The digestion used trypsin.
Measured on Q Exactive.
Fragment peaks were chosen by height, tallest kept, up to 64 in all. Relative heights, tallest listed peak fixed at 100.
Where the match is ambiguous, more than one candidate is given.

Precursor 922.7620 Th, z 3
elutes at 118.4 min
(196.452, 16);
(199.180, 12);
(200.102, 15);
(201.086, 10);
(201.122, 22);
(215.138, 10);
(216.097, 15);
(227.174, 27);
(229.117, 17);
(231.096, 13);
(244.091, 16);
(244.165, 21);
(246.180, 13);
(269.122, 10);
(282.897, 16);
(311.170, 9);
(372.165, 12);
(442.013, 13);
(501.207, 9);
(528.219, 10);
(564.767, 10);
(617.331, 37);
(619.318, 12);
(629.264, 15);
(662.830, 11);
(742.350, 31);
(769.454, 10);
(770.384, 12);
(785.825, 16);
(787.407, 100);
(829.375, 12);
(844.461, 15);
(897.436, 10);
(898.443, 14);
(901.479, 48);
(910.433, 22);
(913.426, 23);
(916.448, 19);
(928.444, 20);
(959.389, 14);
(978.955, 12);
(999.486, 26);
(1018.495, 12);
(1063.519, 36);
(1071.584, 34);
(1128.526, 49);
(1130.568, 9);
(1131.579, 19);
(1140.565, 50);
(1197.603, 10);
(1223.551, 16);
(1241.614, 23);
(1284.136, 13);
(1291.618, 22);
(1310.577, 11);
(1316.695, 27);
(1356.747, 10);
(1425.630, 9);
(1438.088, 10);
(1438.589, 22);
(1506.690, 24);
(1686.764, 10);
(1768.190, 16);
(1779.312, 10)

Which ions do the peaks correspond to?
246.180 (y2), 372.165 (b3), 501.207 (b4), 564.767 (b10++), 619.318 (y5), 629.264 (b5), 662.830 (b12-H2O++), 742.350 (b6), 770.384 (y7-NH3), 787.407 (y7), 829.375 (b7), 898.443 (y8-H2O), 910.433 (b8-H2O), 916.448 (y8), 928.444 (b8), 999.486 (b9), 1063.519 (y9), 1128.526 (b10), 1223.551 (y10), 1241.614 (b11), 1310.577 (y11)

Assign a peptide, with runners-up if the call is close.
AYHEQLSVAEITNSC(cam)FEPANQMVK
Conf.: 90%